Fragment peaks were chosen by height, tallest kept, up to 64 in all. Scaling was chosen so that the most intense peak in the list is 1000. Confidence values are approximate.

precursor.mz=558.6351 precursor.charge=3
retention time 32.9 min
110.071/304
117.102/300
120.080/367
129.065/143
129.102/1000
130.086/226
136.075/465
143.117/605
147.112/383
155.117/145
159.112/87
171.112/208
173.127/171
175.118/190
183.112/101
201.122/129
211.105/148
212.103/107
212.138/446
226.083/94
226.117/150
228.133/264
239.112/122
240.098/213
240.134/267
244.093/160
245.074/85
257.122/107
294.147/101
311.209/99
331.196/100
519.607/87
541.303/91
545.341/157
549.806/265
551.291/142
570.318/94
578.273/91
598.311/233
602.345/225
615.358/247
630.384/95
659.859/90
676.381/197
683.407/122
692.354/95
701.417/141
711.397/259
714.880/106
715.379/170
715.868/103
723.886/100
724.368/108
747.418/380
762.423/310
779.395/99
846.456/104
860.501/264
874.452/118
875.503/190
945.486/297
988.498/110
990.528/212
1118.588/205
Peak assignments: 147.112 y(1) +K, 331.196 y(3) +PS, 615.358 y(6) +GRA, 762.423 y(7) +F, 875.503 y(8) +L, 990.528 y(9) +D, 1118.588 y(10) +Q, 659.859 y(12)++ +TV, 723.886 y(13)++ +Q, 228.133 b(2) +VQ, 129.102 y(1)-H2O, 130.086 y(1)-NH3, 541.303 y(5)-NH3, 551.291 y(10)-NH3++, 714.880 y(13)-H2O++, 715.379 y(13)-NH3++, 779.395 y(14)-NH3++, 211.105 b(2)-NH3, 120.080 imm. F
ID: VQQTVQDLFGRAPSK - 99%
Chemical formula: C73H120N22O23 | Precursor error: -3.7 ppm | Backbone bonds with an ion: 9 of 14 | Source protein: Stress-70 protein, mitochondrial (HSPA9, P38646) | Position in protein: 395-409 | Observed mass: 1672.883 Da | Residues whose order the peaks leave open: V1-Q2, T4-V5, G10-A12, P13-S14

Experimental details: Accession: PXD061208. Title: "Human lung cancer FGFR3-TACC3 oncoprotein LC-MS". organism=Homo sapiens. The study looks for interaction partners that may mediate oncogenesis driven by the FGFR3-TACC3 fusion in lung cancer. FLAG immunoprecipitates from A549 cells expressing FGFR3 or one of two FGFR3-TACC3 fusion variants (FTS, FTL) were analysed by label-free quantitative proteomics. RIPA lysis, anti-FLAG M2 bead immunoprecipitation, FASP trypsin digestion; nanoLC (C18, 60 min gradient) on Orbitrap Exploris 480 with FAIMS (-40/-60 V), DDA HCD, label-free. For digestion, trypsin was used. Fragmentation: HCD; instrument: Orbitrap Exploris 480.